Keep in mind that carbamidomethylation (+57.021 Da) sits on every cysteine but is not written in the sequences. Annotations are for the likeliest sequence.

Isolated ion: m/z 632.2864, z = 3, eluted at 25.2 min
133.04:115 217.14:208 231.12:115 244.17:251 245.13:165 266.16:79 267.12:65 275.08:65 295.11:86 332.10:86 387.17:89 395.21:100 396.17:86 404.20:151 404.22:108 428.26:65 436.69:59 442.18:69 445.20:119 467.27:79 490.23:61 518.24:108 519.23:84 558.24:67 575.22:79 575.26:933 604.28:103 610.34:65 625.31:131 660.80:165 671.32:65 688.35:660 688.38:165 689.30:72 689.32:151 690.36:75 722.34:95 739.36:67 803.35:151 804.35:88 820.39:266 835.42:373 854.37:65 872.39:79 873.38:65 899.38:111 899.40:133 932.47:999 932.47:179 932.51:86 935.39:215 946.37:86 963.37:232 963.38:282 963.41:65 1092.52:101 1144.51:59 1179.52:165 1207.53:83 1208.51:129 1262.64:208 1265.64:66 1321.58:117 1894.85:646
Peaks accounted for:
  244.17 y2
  404.20 y3
  518.24 y4
  575.26 y5
  688.35 y6
  835.42 y7
  932.47 y8
  1092.52 y9
  266.16 b2
  395.21 b3
  689.30 b5
  803.35 b6
  963.38 b7
  1207.53 b9
  660.80 b10^2
  387.17 y3-NH3
  558.24 y5-NH3
  671.32 y6-NH3
  625.31 b5-CH4SO
  946.37 b7-NH3
  935.39 a7
  1179.52 a9
  1894.85 precursor
  217.14 int. PF-CO
  245.13 int. PF
  267.12 int. FM[+15.9949]-CO
  275.08 int. NC
  295.11 int. FM[+15.9949]
  332.10 int. GNC
  133.04 immonium C(cam)
Peptide: KHEFM[+15.9949]NCPFLGNCPK (secure, 99%)
Molecular formula: C82H123N23O23S3
Theoretical neutral mass: 1893.8324 Da
Precursor error: +2.6 ppm
Share of listed intensity explained: 65%
Bonds covered: 11 of 14
Measured neutral mass: 1893.837 Da
Order not fixed by the main ion series: K1-H2, F4-M5, P14-K15

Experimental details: Source species: Schistosoma haematobium. Experimental condition: run type: fraction series; strain: Egyptian strain; extract: OFFGEL fraction, trypsin digest; fraction: 22. The protease here was trypsin. Instrument for these spectra: TripleTOF 5600.